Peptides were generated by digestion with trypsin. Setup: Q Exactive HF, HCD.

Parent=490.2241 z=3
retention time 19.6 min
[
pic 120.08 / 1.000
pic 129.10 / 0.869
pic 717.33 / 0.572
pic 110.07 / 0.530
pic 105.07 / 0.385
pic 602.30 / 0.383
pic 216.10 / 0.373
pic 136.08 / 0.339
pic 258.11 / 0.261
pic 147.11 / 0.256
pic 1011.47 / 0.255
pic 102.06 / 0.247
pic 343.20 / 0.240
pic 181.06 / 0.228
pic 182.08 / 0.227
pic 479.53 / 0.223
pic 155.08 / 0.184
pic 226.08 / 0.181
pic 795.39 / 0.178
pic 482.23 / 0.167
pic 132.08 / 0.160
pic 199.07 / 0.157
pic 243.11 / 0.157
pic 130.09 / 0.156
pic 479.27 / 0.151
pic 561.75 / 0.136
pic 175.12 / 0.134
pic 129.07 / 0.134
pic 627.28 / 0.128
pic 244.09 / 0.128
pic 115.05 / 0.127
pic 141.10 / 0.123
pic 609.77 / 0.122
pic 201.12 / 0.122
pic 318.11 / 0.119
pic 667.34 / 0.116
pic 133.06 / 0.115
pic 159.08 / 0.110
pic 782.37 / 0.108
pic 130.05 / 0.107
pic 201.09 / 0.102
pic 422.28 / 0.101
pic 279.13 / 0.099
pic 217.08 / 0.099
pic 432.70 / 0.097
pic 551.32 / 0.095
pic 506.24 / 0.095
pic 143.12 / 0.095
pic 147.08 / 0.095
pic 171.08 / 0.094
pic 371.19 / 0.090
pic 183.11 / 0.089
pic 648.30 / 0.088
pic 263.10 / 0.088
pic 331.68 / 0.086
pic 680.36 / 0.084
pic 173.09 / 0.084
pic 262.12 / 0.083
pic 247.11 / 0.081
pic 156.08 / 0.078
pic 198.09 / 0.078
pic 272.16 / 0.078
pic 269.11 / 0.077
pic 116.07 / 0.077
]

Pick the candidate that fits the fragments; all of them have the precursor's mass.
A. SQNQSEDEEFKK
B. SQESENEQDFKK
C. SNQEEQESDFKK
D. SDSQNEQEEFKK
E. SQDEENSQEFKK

A fits best. Tally of matched b and y ions: 9 for A, 4 for B, 2 for C, 4 for D and 5 for E.

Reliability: 0.99
Fragment annotation: 102.06 = imm. E, 120.08 = imm. F, 129.10 = y1-H2O, 130.09 = y1-NH3, 147.11 = y1, 198.09 = b2-H2O, 199.07 = b2-NH3, 216.10 = b2, 331.68 = y5-H2O++, 422.28 = y3, 506.24 = y8++, 551.32 = y4, 561.75 = y9-NH3++, 627.28 = y10++, 680.36 = y5, 795.39 = y6, 1011.47 = y8